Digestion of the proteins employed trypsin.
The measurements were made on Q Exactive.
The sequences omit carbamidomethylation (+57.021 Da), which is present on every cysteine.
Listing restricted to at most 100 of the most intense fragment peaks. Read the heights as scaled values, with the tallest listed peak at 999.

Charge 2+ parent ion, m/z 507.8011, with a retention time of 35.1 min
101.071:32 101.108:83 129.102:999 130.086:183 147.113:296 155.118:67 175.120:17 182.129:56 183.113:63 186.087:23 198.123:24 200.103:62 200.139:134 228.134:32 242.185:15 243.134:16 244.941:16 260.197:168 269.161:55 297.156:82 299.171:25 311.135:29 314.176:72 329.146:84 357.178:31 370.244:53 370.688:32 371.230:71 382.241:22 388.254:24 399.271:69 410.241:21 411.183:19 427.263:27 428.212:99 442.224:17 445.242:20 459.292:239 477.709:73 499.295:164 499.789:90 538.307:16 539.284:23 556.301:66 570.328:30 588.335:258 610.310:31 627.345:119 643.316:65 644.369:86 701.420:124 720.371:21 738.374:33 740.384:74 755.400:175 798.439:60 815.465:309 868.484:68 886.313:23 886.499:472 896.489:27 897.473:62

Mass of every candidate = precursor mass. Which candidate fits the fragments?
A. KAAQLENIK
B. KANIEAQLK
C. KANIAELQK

Answer: B

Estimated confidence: 99%
Fragment annotation:
m/z 147.113: y1 +K
m/z 260.197: y2 +L
m/z 388.254: y3 +Q
m/z 459.292: y4 +A
m/z 588.335: y5 +E
m/z 701.420: y6 +I
m/z 815.465: y7 +N
m/z 886.499: y8 +A
m/z 200.139: b2 +KA
m/z 427.263: b4 +NI
m/z 627.345: b6 +EA
m/z 314.176: b6 2+
m/z 755.400: b7 +Q
m/z 868.484: b8 +L
m/z 129.102: y1-H2O
m/z 130.086: y1-NH3
m/z 242.185: y2-H2O
m/z 370.244: y3-H2O
m/z 371.230: y3-NH3
m/z 570.328: y5-H2O
m/z 798.439: y7-NH3
m/z 182.129: b2-H2O
m/z 183.113: b2-NH3
m/z 297.156: b3-NH3
m/z 410.241: b4-NH3
m/z 539.284: b5-NH3
m/z 738.374: b7-NH3
m/z 101.108: a1
m/z 399.271: a4
m/z 186.087: int(AN)
m/z 200.103: int(AQ)
m/z 228.134: int(NI)
m/z 243.134: int(IE)
m/z 299.171: int(ANI)
m/z 311.135: int(EAQ-H2O)
m/z 329.146: int(EAQ)
m/z 357.178: int(NIE)
m/z 428.212: int(ANIE)
m/z 101.071: imm(Q)